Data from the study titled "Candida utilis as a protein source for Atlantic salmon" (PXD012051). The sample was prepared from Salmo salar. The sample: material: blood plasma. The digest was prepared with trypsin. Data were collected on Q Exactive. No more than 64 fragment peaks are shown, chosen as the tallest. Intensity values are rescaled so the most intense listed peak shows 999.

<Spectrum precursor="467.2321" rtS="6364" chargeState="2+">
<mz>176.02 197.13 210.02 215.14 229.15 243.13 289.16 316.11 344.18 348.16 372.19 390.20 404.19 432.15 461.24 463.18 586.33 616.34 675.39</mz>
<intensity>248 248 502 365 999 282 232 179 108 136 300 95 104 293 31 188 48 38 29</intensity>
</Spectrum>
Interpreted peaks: 229.15 (y2), 344.18 (y3), 243.13 (b2), 390.20 (b3), 461.24 (b4), 372.19 (b3-H2O), 215.14 (a2), 316.11 (int AED), 348.16 (int FAE), 463.18 (int FAED)
Proposed sequence: ELFAEDPL (almost certain, 99%)
Mods: none
Theoretical neutral mass: 932.4491 Da
Explained intensity: 61%
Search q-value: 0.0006
Protein match: Fetuin B (fetub, A0A1S3KK24)
Measured neutral mass: 932.450 Da
Peptide ends: one end was not made by the enzyme